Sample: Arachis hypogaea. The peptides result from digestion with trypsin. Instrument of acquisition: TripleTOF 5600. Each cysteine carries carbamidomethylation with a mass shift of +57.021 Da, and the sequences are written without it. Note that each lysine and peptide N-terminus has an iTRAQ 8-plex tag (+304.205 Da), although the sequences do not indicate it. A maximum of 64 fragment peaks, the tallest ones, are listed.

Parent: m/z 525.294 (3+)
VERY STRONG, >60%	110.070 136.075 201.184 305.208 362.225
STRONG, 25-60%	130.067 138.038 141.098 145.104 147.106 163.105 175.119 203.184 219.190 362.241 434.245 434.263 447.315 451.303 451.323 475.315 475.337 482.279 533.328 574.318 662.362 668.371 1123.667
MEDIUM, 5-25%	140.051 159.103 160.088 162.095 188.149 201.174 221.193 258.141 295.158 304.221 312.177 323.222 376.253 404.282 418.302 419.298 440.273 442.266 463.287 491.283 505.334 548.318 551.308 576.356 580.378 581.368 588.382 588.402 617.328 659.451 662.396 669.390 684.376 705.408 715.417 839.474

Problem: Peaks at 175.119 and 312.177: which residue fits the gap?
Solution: A gap of 137.058 fits histidine (H), residue mass 137.059.

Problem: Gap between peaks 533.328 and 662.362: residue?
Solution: For a gap of 129.034, the match is glutamate (E), with residue mass 129.043.

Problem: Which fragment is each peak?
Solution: 175.119 y1 +R; 312.177 y2 +H; 482.279 y4 +AV; 668.371 y6 +SV; 434.263 b1 +E; 533.328 b2 +V; 662.362 b3 +E; 505.334 a2; 110.070 H immonium

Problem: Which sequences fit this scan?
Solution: EVEMISVAVHR
ID confidence: confident, 99%

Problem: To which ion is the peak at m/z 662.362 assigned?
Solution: Ion b3 is the peak at m/z 662.362: the first 3 residues (EVE), charge 1+.

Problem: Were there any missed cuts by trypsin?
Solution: Zero.

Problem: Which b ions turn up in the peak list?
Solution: b1, b2 and b3.